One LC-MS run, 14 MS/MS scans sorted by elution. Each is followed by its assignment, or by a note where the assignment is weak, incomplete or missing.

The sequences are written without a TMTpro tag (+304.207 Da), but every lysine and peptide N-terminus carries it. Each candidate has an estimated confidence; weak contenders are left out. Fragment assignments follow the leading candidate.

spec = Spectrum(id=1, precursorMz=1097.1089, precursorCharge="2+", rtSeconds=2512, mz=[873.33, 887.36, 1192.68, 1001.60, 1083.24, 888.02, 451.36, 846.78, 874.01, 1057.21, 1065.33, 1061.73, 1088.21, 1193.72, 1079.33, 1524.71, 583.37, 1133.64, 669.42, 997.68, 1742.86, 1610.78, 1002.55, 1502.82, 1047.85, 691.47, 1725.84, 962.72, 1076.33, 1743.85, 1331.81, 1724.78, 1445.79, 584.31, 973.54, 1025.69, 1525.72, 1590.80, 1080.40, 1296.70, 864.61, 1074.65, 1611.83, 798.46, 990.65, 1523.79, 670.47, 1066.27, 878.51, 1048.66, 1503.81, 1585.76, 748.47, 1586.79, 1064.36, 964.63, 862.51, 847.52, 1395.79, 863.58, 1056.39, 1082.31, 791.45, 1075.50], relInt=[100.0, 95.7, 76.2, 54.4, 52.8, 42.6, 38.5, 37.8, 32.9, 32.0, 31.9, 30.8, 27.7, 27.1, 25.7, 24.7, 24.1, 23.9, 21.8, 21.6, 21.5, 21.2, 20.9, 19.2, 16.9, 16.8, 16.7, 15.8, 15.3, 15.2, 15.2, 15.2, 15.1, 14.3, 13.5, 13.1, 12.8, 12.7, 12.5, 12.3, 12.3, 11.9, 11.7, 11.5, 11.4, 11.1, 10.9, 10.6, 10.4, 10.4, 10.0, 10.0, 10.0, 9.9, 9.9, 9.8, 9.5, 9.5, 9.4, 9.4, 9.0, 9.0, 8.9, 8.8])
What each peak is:
451.36,y1+
964.63,y7+
1331.81,y10+
862.51,b6+
1025.69,b7+
1742.86,b15+
1724.78,b15-H2O+
997.68,a7+
1088.21,prec-H2O++
1743.85,b15+ isotope
Likeliest peptide: VSANSVYGFTGAQVGK
Match probability: 75%
Precursor neutral mass: 2192.203 Da

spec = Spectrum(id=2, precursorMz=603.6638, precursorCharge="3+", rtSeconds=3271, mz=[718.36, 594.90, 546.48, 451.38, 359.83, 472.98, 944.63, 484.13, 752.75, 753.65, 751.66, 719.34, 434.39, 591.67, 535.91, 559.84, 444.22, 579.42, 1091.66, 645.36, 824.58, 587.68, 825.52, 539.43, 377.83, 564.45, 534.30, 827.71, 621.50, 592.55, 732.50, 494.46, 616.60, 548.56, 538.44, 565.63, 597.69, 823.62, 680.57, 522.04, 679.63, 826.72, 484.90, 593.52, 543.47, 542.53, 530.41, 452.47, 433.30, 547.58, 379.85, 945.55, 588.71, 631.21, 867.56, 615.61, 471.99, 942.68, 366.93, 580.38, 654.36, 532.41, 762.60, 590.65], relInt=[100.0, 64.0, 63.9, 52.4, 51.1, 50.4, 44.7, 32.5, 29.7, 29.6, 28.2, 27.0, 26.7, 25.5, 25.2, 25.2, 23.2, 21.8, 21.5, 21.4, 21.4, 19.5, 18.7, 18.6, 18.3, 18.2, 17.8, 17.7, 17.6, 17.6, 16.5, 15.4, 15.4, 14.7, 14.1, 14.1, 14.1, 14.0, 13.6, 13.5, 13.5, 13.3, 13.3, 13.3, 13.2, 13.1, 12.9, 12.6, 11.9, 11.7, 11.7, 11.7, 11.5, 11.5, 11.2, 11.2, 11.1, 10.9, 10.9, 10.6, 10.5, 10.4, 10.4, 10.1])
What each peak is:
534.30,y5+
621.50,y6+
718.36,y7+
359.83,y7++
433.30,y8++
645.36,b3+
944.63,b6+
472.98,b6++
1091.66,b7+
546.48,b7++
594.90,b8++
719.34,y7+ isotope
945.55,b6+ isotope
Likeliest peptide: LLNLEGFPSGSQSR
Match probability: 90%
Calculated monoisotopic mass: 1807.9753 Da; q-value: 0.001; Precursor neutral mass: 1807.970 Da; Residues whose order the peaks leave open: L1-N3, L4-G6, G10-R14

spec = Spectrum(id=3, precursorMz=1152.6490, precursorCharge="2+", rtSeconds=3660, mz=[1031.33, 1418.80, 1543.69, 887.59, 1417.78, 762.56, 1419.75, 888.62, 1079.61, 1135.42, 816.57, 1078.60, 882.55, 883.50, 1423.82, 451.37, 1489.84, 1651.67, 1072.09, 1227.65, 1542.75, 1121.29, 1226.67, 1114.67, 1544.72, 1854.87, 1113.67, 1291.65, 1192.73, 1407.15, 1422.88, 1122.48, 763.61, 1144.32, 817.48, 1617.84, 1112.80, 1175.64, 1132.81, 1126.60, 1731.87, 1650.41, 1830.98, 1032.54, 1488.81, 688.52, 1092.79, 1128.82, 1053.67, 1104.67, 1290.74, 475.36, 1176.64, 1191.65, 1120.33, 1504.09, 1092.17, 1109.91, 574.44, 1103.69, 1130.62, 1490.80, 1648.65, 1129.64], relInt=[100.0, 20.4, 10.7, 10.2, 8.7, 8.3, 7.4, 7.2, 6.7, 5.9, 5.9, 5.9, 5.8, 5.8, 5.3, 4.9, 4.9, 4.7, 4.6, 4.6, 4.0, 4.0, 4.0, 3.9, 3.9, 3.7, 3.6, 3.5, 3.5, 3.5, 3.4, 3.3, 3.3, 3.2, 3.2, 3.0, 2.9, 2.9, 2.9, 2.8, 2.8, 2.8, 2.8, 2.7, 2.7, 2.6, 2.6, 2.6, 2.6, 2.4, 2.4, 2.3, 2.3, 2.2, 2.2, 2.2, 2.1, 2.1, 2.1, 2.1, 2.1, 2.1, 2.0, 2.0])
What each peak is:
882.55,y10+
1078.60,y12+
1191.65,y13+
1417.78,y15+
1488.81,y16+
475.36,b2+
574.44,b3+
688.52,b4+
816.57,b6+
887.59,b7+
1113.67,b9+
1226.67,b10+
1422.88,b12+
817.48,b6+ isotope
888.62,b7+ isotope
Likeliest peptide: GIVNGAAPELPVPTGGPAVGAR
Match probability: 90%
Calculated monoisotopic mass: 2303.2922 Da; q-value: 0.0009; Precursor neutral mass: 2303.283 Da; Residues whose order the peaks leave open: G1-I2, G5-A6, P8-E9, P11-V12, P13-R22

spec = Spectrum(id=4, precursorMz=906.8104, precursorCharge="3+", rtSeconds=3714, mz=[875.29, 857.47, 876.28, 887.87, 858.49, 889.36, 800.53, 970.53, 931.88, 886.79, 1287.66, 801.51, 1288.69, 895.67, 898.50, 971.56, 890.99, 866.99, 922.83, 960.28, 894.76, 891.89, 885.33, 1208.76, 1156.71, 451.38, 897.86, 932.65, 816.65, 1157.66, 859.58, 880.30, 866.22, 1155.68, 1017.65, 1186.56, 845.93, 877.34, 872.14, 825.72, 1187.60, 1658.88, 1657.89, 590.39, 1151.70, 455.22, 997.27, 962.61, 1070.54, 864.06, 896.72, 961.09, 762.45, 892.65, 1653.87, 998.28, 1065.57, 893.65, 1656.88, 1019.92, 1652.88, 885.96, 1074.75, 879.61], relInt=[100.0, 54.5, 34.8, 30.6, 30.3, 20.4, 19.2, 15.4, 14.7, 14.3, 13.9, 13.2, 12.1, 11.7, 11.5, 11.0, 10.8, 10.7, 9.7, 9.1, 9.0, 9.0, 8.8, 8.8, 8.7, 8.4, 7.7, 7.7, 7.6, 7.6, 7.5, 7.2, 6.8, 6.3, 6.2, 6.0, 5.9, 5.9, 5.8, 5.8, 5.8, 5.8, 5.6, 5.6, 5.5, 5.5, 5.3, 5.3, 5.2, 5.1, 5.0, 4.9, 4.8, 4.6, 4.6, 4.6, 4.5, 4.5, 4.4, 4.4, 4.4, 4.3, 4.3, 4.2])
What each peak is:
800.53,y7+
857.47,y8+
970.53,y9+
762.45,b4+
962.61,b6+
825.72,b13++
875.29,b14++
931.88,b15++
960.28,b16++
1208.76,b21++
922.83,y18++ or b15-H2O++
858.49,y8+ isotope
971.56,y9+ isotope
Likeliest peptide: SEQLLSTQGDASQVIGPLTEGQR
Match probability: 90%
Calculated monoisotopic mass: 2717.4156 Da; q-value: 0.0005; Precursor neutral mass: 2717.409 Da; Residues whose order the peaks leave open: S1-L4, L5-S6, T7-Q13, P17-G21, Q22-R23

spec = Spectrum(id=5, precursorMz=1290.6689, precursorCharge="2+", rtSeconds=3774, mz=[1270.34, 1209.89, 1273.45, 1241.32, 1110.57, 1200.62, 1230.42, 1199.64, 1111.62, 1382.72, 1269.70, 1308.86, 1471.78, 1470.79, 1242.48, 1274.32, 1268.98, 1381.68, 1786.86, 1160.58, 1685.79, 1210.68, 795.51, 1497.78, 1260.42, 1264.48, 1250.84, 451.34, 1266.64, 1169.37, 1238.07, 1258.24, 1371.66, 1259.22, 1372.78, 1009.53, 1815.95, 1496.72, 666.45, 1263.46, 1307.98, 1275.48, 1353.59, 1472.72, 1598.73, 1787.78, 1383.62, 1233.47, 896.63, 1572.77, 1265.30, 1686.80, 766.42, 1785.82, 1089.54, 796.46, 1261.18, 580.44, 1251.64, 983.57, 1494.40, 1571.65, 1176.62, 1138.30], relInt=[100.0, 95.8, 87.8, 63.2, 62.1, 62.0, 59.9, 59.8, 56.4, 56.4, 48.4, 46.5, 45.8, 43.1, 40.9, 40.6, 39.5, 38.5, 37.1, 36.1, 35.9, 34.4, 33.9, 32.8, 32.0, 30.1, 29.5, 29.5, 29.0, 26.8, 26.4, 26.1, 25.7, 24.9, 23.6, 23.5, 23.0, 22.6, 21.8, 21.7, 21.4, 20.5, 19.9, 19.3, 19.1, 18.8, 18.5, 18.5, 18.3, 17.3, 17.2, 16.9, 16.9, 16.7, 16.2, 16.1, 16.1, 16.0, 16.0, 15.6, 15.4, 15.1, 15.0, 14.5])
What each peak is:
451.34,y1+
580.44,y2+
766.42,y3+
1009.53,y5+
1110.57,y6+
1381.68,y9+
1496.72,y10+
1785.82,y13+
666.45,b3+
795.51,b4+
896.63,b5+
983.57,b6+
1199.64,b8+
1371.66,b10+
1470.79,b11+
1685.79,b13+
796.46,b4+ isotope
1372.78,b10+ isotope
1471.78,b11+ isotope
1686.80,b13+ isotope
Likeliest peptide: TFLETSTDTAVTNEWEK
Match probability: 99%
Calculated monoisotopic mass: 2579.3252 Da; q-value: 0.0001; Precursor neutral mass: 2579.323 Da; Residues whose order the peaks leave open: T1-L3, T9-A10

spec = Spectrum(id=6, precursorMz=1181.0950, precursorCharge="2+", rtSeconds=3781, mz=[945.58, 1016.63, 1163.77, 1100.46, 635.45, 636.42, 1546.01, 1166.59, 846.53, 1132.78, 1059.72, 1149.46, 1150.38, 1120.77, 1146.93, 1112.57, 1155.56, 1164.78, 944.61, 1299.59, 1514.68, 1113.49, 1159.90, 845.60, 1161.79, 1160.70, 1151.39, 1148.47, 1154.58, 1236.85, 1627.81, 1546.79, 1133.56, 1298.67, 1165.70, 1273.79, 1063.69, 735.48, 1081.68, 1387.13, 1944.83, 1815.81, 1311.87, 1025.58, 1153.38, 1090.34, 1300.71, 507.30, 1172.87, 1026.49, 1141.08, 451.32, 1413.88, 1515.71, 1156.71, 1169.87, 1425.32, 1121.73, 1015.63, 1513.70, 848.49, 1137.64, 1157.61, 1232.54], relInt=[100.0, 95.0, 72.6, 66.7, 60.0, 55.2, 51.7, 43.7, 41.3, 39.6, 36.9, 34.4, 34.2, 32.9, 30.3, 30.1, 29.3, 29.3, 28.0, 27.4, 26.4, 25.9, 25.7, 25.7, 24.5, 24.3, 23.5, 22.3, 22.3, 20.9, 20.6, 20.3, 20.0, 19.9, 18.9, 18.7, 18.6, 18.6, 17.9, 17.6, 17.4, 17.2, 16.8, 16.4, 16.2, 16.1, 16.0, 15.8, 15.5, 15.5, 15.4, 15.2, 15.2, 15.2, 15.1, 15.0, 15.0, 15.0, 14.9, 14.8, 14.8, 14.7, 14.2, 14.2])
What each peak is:
1025.58,y9+
1112.57,y10+
1298.67,y12+
1513.70,y14+
735.48,b4+
848.49,b5+
1063.69,b7+
1132.78,b8-H2O+
1232.54,b9-NH3+
1113.49,y10+ isotope
Likeliest peptide: LEGMLSQSVSSQYNMAGVR
Match probability: 90%
Calculated monoisotopic mass: 2360.1789 Da; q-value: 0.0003; Precursor neutral mass: 2360.175 Da; Residues whose order the peaks leave open: L1-M4, S6-Q7, S8-V9, S11-R19

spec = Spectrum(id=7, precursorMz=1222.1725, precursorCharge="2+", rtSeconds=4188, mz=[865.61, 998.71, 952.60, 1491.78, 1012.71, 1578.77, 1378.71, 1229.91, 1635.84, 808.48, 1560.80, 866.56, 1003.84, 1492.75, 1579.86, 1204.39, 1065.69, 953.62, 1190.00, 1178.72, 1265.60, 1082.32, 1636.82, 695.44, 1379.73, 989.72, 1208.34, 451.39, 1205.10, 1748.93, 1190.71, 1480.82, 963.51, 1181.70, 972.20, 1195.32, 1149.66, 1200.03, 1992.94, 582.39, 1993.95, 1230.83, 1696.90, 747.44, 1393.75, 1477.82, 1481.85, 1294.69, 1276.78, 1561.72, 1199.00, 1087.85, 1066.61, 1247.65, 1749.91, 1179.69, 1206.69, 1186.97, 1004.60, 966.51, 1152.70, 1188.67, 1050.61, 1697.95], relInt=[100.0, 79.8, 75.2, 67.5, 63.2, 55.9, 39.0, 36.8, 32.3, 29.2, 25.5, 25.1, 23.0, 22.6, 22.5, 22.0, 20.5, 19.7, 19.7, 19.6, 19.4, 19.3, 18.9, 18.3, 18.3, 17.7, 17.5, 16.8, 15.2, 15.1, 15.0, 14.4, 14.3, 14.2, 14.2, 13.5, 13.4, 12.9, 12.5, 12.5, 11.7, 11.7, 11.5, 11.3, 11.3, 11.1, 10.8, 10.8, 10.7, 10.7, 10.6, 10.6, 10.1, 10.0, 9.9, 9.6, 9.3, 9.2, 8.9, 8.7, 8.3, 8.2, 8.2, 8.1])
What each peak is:
865.61,y8+
952.60,y9+
1065.69,y10+
1178.72,y11+
1393.75,y13+
1480.82,y14+
1696.90,y16+
747.44,b4+
963.51,b6+
1050.61,b7+
1265.60,b9+
1378.71,b10+
1491.78,b11+
1578.77,b12+
1247.65,b9-H2O+
1560.80,b12-H2O+
866.56,y8+ isotope
953.62,y9+ isotope
1066.61,y10+ isotope
1179.69,y11+ isotope
1379.73,b10+ isotope
1481.85,y14+ isotope
1492.75,b11+ isotope
1561.72,b12-H2O+ isotope
1579.86,b12+ isotope
1697.95,y16+ isotope
Likeliest peptide: ALEESESSQLISPPLAQAIR
Match probability: 90%
Calculated monoisotopic mass: 2442.3291 Da; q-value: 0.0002; Precursor neutral mass: 2442.330 Da; Residues whose order the peaks leave open: A1-E4, S5-E6, S8-Q9, P13-R20

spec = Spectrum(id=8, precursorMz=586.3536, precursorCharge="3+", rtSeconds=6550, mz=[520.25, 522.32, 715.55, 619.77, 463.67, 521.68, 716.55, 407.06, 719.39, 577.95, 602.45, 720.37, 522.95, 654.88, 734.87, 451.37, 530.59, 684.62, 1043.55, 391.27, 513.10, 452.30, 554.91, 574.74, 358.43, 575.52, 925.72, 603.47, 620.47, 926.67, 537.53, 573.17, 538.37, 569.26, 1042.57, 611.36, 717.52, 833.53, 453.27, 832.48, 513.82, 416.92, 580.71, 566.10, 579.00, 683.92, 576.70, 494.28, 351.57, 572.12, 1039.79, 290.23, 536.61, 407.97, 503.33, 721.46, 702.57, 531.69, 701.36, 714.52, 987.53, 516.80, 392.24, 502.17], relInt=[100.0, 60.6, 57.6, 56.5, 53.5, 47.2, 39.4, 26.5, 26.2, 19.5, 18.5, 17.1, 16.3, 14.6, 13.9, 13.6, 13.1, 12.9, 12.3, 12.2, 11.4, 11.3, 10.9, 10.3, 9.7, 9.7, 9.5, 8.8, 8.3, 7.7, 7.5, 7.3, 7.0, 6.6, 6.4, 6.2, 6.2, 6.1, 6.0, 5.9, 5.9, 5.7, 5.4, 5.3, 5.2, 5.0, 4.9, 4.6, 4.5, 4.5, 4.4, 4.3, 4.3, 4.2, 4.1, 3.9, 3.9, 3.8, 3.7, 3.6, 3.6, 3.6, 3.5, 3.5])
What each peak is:
290.23,y2+
391.27,y3+
520.25,y4+
719.39,y6+
832.48,y7+
416.92,y7++
1042.57,y9+
521.68,y9++
602.45,b3+
715.55,b4+
358.43,b4++
925.72,b6+
463.67,b6++
619.77,b9++
734.87,b11++
701.36,y6-H2O+
392.24,y3+ isotope
603.47,b3+ isotope
Likeliest peptide: IALLPLLQAETDR
Match probability: 99%
Calculated monoisotopic mass: 1756.0419 Da; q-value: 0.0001; Precursor neutral mass: 1756.039 Da; Residues whose order the peaks leave open: I1-L3, P5-L6, Q8-A9, D12-R13

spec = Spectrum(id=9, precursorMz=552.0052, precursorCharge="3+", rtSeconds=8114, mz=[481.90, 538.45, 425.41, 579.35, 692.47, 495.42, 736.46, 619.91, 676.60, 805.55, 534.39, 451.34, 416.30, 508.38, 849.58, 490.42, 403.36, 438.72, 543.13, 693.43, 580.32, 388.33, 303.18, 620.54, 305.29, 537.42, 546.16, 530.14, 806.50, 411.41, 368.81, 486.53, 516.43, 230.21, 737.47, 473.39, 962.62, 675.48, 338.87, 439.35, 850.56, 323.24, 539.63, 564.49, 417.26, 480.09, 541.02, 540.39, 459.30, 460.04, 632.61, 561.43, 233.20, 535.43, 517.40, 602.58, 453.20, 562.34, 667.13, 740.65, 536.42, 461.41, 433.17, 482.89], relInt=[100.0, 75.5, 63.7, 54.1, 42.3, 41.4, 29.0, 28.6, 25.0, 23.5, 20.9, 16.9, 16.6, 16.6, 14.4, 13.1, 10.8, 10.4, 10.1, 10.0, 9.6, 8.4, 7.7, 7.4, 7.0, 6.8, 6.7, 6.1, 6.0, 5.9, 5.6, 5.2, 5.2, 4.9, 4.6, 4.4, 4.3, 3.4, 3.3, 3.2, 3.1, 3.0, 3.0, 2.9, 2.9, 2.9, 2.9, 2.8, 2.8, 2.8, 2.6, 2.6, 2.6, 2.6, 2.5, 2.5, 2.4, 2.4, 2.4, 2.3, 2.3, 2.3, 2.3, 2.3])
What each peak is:
303.18,y2+
416.30,y3+
579.35,y4+
692.47,y5+
805.55,y6+
403.36,y6++
736.46,b4+
849.58,b5+
425.41,b5++
962.62,b6+
481.90,b6++
538.45,b7++
619.91,b8++
676.60,b9++
534.39,b2-NH3+
417.26,y3+ isotope
535.43,b2-NH3+ isotope
580.32,y4+ isotope
693.43,y5+ isotope
737.47,b4+ isotope
806.50,y6+ isotope
850.56,b5+ isotope
Likeliest peptide: VFANILLYIQR
Match probability: 99%
Calculated monoisotopic mass: 1652.9939 Da; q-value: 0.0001; Precursor neutral mass: 1652.994 Da; Residues whose order the peaks leave open: V1-N4, Q10-R11

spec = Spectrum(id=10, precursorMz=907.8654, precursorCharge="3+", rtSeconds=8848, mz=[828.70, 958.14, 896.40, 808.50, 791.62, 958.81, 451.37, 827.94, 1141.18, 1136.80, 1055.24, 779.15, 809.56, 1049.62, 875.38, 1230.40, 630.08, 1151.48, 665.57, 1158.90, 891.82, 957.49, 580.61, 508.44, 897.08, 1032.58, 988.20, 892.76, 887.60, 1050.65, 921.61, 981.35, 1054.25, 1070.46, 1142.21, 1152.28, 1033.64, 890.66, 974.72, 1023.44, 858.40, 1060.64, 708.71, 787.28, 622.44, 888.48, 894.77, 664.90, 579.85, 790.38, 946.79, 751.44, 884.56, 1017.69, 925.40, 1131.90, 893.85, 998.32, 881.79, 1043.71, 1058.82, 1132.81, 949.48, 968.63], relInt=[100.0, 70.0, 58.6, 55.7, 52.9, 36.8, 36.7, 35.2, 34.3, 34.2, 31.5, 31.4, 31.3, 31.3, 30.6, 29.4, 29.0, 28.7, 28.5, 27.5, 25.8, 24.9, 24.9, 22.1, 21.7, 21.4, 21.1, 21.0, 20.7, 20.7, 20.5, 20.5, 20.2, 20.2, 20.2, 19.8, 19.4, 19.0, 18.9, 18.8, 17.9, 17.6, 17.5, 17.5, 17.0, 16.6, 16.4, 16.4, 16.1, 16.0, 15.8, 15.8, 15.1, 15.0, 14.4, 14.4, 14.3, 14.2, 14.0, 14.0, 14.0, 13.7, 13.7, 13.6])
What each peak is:
451.37,y1+
508.44,y2+
622.44,y3+
751.44,y4+
808.50,y5+
921.61,y6+
1049.62,y7+
1158.90,b8+
664.90,b10++
708.71,b11++
1032.58,y7-NH3+
1017.69,a7+
809.56,y5+ isotope
Likeliest peptide: IFPAALQLVASGTVQLGENGK
Match probability: 90%
Calculated monoisotopic mass: 2720.5722 Da; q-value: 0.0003; Precursor neutral mass: 2720.574 Da; Residues whose order the peaks leave open: I1-L8, V9-A10, G12-V14

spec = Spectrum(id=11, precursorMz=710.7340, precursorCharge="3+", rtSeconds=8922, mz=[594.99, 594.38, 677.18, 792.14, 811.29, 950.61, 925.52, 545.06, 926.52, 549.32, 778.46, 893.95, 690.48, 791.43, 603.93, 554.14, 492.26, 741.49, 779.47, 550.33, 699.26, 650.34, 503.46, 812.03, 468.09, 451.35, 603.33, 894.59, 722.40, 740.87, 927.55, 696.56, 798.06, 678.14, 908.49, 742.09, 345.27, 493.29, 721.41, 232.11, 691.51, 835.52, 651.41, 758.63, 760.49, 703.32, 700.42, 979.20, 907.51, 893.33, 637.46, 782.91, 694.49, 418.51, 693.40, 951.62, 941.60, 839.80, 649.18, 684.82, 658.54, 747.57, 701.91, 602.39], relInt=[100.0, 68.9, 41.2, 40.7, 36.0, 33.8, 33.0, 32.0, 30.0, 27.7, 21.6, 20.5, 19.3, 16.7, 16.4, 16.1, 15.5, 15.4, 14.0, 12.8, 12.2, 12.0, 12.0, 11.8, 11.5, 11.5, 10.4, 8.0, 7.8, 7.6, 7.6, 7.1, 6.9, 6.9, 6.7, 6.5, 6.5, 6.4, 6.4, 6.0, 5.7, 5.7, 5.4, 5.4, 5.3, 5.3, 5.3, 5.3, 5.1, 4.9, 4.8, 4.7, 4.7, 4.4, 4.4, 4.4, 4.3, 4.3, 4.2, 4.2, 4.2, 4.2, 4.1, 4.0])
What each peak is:
232.11,y2+
345.27,y3+
492.26,y4+
549.32,y5+
650.34,y6+
721.41,y7+
778.46,y8+
925.52,y9+
722.40,b5+
835.52,b6+
503.46,b8++
603.33,b10++
677.18,b11++
791.43,b14++
893.95,b16++
760.49,y8-H2O+
907.51,y9-H2O+
908.49,y9-NH3+
545.06,b9-H2O++
594.38,b10-H2O++
811.29,b15-H2O++
451.35,a2+
493.29,y4+ isotope
651.41,y6+ isotope
779.47,y8+ isotope
Likeliest peptide: SSVSGIVATVFGATGFLGR
Match probability: 99%
Calculated monoisotopic mass: 2129.1805 Da; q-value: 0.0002; Precursor neutral mass: 2129.180 Da; Residues whose order the peaks leave open: S1-G5, V7-A8, T9-V10, G18-R19

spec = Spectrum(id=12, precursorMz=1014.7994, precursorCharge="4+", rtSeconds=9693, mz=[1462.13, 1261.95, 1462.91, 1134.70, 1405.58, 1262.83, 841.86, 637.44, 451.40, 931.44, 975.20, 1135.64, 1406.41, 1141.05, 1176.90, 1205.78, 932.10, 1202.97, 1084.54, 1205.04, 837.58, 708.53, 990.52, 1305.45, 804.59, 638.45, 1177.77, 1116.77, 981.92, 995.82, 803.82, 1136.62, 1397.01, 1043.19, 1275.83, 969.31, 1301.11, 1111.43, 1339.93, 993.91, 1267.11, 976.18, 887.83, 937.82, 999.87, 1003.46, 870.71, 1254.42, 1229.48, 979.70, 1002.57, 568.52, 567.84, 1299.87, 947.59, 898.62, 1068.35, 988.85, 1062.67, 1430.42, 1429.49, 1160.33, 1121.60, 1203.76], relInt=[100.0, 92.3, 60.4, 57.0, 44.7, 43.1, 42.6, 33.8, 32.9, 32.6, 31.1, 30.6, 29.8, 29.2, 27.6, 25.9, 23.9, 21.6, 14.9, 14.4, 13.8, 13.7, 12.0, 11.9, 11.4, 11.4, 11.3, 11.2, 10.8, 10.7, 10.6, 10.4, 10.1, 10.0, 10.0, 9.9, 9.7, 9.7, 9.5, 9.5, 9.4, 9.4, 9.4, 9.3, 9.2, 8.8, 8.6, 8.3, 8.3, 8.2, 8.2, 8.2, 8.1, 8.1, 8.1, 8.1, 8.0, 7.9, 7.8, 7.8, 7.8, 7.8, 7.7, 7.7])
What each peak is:
451.40,y1+
637.44,y2+
708.53,y3+
837.58,y4+
1134.70,y7+
887.83,y21+++
1111.43,b17++
1176.90,b18++
1205.04,b19++
1261.95,b20++
1305.45,b21++
1405.58,b23++
1462.13,b24++
1339.93,b22-H2O++
1397.01,b10+ or b23-NH3++
638.45,y2+ isotope
1135.64,y7+ isotope
Likeliest peptide: LLSYQTSLVSDGETWHVMGISSLLPSLEAWK
Match probability: 90%
Calculated monoisotopic mass: 4055.1575 Da; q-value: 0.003; Precursor neutral mass: 4055.168 Da; Residues whose order the peaks leave open: L1-S10, D11-V17, S22-L23, P25-L27

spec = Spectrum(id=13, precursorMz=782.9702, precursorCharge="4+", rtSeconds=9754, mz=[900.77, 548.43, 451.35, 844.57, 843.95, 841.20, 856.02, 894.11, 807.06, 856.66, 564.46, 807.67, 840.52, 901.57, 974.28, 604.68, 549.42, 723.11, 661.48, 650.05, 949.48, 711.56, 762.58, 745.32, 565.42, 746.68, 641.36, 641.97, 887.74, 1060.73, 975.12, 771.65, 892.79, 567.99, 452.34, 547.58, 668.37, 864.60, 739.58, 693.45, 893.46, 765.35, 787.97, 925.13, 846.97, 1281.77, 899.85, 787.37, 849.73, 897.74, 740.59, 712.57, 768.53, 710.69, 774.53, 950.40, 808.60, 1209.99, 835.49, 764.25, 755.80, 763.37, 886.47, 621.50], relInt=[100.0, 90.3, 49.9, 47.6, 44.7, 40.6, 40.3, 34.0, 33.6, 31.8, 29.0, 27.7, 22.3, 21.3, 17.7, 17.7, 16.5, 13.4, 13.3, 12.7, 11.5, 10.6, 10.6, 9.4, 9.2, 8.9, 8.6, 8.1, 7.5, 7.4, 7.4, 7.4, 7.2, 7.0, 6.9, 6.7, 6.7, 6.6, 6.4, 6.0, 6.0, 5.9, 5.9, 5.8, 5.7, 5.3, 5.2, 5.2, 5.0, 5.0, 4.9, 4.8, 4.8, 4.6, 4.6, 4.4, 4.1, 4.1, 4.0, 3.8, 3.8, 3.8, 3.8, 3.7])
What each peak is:
451.35,y1+
564.46,y2+
711.56,y3+
897.74,y5+
1281.77,y9+
641.36,y9++
604.68,b5++
840.52,b9++
974.28,b12++
1209.99,b17++
452.34,y1+ isotope
565.42,y2+ isotope
712.57,y3+ isotope
Likeliest peptide: LKPFIPDFIPAVGDIDAFLK
Match probability: 99%
Calculated monoisotopic mass: 3127.8507 Da; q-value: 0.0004; Precursor neutral mass: 3127.852 Da; Residues whose order the peaks leave open: L1-I5, P6-I9, P10-A11, G13-I15, D16-A17

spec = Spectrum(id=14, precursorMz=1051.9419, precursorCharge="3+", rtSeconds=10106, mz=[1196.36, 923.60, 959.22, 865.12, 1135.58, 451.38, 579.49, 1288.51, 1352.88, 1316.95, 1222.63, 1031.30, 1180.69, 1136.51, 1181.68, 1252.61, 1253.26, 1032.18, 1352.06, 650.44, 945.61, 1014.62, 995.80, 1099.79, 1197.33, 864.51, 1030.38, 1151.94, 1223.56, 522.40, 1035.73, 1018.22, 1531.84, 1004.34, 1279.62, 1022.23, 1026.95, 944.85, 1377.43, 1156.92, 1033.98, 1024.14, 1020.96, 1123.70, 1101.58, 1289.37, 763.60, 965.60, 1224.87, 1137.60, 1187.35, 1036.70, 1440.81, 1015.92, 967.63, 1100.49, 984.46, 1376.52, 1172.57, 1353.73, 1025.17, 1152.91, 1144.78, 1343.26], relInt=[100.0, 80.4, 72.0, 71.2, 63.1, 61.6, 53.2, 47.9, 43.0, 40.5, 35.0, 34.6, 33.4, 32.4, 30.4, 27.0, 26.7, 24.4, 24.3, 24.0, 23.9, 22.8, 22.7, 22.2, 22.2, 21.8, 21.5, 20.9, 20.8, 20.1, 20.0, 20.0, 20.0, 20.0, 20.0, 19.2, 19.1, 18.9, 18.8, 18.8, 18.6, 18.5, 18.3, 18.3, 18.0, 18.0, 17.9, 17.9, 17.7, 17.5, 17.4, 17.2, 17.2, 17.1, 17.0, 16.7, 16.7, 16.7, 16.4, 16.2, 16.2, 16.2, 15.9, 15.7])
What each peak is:
451.38,y1+
522.40,y2+
579.49,y3+
650.44,y4+
763.60,y5+
965.60,b6+
1135.58,b8+
1222.63,b9+
1531.84,b12+
945.61,b16++
1196.36,b20++
1252.61,b21++
1288.51,b22++
1316.95,b23++
1187.35,b20-H2O++
1343.26,b24-H2O++
1151.94,y20++ or y8+
1136.51,b8+ isotope
1223.56,b9+ isotope
Likeliest peptide: GTLM[+15.9949]ELGISPIVTSGLIM[+15.9949]QLLAGAK
Match probability: 99%
Calculated monoisotopic mass: 3152.8050 Da; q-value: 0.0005; Precursor neutral mass: 3152.804 Da; Residues whose order the peaks leave open: G1-L6, G7-I8, P10-V12, T13-L16, I17-L20

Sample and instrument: The origin of the sample is Homo sapiens. HEK293T cells were subjected to Torin1 treatment or withdrawal of single amino acids, and newly synthesized proteins were labelled with azidohomoalanine, enriched on streptavidin and quantified by TMTpro 16plex. Experimental condition: strain: HEK293T; material: cultured cells; extract: AHA-labelled newly synthesized proteins, streptavidin enrichment. Digest: trypsin. The mass spectrometer used was Orbitrap Fusion Lumos, with CID as the fragmentation method. The fragment scans are low resolution (about ±0.5 m/z).